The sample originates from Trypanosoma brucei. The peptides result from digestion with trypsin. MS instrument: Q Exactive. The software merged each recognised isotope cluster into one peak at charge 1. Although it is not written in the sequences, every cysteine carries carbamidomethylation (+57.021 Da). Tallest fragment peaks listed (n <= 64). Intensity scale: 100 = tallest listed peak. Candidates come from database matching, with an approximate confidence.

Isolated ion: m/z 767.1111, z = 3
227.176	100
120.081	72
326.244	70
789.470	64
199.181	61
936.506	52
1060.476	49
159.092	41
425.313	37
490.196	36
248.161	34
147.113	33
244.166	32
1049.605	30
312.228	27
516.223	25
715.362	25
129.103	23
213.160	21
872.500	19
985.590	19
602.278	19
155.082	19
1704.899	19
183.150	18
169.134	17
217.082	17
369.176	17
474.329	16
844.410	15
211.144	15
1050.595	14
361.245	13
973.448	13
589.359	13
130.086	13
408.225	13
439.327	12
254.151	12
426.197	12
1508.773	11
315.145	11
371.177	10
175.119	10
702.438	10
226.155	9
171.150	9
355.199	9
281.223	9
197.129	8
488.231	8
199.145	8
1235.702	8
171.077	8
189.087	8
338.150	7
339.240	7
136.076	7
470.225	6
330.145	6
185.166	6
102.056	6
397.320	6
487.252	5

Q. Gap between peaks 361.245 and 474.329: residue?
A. Taking the difference yields 113.084, in agreement with leucine or isoleucine (L/I), residue mass 113.084.

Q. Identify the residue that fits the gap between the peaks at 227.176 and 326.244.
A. The match is valine (V): gap 99.068, residue mass 99.068.

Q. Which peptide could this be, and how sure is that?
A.
1) ILVVLGPVGDTSVLM(ox)SLDLLTK | very high

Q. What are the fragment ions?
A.
227.176,b2+
326.244,b3+
789.470,y7+
199.181,a2+
936.506,y8+
425.313,b4+
248.161,y2+
147.113,y1+
1049.605,y9+
312.228,int. LVV
129.103,y1-H2O+
213.160,int. LV
985.590,y9-CH4SO+
155.082,int. GP
1704.899,y16+
169.134,int. PV-CO
217.082,int. DT
369.176,int. PVGD
474.329,y4+
361.245,y3+
589.359,y5+
130.086,y1-NH3+
254.151,int. GPV
1508.773,y14+
702.438,y6+
171.150,int. VV-CO
197.129,int. PV
199.145,int. VV
1235.702,y11+
171.077,int. TS-H2O
189.087,int. TS
470.225,int. PVGDT
185.166,int. LV-CO
397.320,a4+

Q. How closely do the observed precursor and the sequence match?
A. That is an error of -0.2 ppm, since the calculated m/z is 767.1113.

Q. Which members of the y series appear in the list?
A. y1, y2, y3, y4, y5, y6, y7, y8, y9, y11, y14 and y16.